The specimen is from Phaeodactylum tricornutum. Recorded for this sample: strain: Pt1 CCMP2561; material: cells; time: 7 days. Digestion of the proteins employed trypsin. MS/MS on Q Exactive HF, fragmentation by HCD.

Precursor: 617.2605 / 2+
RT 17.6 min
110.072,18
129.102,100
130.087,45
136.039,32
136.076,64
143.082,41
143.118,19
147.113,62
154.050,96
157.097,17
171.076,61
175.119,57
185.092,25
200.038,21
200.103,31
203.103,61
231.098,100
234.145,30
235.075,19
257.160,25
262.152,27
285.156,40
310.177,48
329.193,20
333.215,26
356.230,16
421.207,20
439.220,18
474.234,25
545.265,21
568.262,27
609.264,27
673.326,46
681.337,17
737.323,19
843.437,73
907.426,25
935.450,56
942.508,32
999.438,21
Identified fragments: 147.113 -> y1+ +K, 310.177 -> y2+ +Y, 439.220 -> y3+ +E, 568.262 -> y4+ +E, 999.438 -> y8+, 235.075 -> b2+ +SM[Oxidation], 129.102 -> y1-H2O+, 130.087 -> y1-NH3+, 421.207 -> y3-H2O+, 935.450 -> y8-CH4SO+, 171.076 -> b2-CH4SO+, 136.076 -> imm Y
Assignment: SM[Oxidation]GM[Oxidation]NLEEYK (confidence 99%)
Mods: oxidation on M2 and oxidation on M4; Formula: C50H80N12O20S2; Mass error: +0.9 ppm; Matched intensity: 35%; Bonds covered: 5 of 9; Source protein: Uncharacterized protein (PTTT1_LOCUS4447, A0A8J9WZ33); Residues: 67-76; Taxon: Phaeodactylum tricornutum